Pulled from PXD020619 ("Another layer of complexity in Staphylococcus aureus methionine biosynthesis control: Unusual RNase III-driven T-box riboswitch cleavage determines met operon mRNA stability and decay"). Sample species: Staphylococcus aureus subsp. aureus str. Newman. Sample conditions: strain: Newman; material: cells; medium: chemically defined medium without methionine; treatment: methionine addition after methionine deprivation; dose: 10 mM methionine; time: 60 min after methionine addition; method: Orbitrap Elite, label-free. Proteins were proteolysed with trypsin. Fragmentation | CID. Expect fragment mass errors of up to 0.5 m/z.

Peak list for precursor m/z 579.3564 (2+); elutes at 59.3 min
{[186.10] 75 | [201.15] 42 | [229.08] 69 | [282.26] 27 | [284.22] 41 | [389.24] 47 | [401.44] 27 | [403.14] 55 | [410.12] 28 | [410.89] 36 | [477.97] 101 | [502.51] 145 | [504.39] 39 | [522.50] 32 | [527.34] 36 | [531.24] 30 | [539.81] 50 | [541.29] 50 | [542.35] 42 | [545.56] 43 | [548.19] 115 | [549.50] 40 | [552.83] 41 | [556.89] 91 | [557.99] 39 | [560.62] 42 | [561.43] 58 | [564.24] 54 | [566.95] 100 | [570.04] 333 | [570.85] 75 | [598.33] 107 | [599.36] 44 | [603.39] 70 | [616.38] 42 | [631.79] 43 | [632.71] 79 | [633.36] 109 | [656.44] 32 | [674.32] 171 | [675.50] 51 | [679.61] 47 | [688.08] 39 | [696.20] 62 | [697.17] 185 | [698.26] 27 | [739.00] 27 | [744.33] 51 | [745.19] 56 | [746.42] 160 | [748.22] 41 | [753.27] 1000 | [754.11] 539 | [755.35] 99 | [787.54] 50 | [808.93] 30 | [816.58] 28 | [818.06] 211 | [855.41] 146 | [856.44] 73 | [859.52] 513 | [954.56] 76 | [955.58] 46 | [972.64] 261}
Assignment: [Carbamidomethyl]-KILLMVQAGK [more likely than not]; or K[Carbamidomethyl]ILLMVQAGK [less likely]
Protein's organism: Staphylococcus aureus
Labelled peaks (best match): 282.26 [b2-NH3]; 403.14 [y4]; 477.97 [b8 2+]; 570.04 [parent-H2O 2+]; 616.38 [y6-NH3]; 633.36 [y6]; 656.44 [b5]; 746.42 [y7]; 859.52 [y8]; 954.56 [b8]; 972.64 [y9]